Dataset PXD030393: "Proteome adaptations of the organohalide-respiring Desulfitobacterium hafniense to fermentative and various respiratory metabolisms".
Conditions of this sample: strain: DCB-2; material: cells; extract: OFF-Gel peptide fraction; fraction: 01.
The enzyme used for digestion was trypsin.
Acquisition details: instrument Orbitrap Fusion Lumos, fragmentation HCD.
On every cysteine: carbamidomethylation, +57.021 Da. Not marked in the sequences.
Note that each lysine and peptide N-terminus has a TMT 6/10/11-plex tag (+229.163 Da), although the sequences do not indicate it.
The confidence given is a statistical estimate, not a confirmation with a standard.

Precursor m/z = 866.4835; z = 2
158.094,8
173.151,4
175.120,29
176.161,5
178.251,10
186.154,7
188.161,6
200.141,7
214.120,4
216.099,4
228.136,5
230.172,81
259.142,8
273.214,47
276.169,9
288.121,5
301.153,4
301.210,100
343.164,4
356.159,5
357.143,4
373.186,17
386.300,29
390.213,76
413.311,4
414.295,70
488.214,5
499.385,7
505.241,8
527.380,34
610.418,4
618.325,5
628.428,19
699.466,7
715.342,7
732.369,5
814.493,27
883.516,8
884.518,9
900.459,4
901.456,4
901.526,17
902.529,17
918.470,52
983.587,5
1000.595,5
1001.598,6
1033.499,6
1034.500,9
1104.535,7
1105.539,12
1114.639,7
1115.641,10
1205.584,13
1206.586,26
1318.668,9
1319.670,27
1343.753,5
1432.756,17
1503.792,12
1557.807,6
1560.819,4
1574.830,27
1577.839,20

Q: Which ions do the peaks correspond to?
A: 175.120 -> y1, 276.169 -> y2, 390.213 -> y3, 505.241 -> y4, 618.325 -> y5, 732.369 -> y6, 918.470 -> y8, 1033.499 -> y9, 1104.535 -> y10, 1205.584 -> y11, 1318.668 -> y12, 301.210 -> b1, 414.295 -> b2, 527.380 -> b3, 628.428 -> b4, 699.466 -> b5, 814.493 -> b6, 901.526 -> b7, 1000.595 -> b8, 1114.639 -> b9, 158.094 -> y1-17, 259.142 -> y2-17, 373.186 -> y3-17, 488.214 -> y4-17, 715.342 -> y6-17, 900.459 -> y8-18, 610.418 -> b4-18, 883.516 -> b7-18, 273.214 -> a1, 386.300 -> a2, 499.385 -> a3, 200.141 -> int. NI-28, 214.120 -> int. VN, 216.099 -> int. NT, 228.136 -> int. NI, 288.121 -> int. TAD, 301.153 -> int. SVN, 343.164 -> int. NID, 230.172 -> tag ion, 902.529 -> b7 iso1, 1001.598 -> b8 iso1

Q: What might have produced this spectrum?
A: AIITADSVNIDNTR (prob. 99%)

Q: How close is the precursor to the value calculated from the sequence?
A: The error is +9.2 ppm relative to the theoretical m/z of 866.4756.

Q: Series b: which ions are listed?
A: b1, b2, b3, b4, b5, b6, b7, b8 and b9.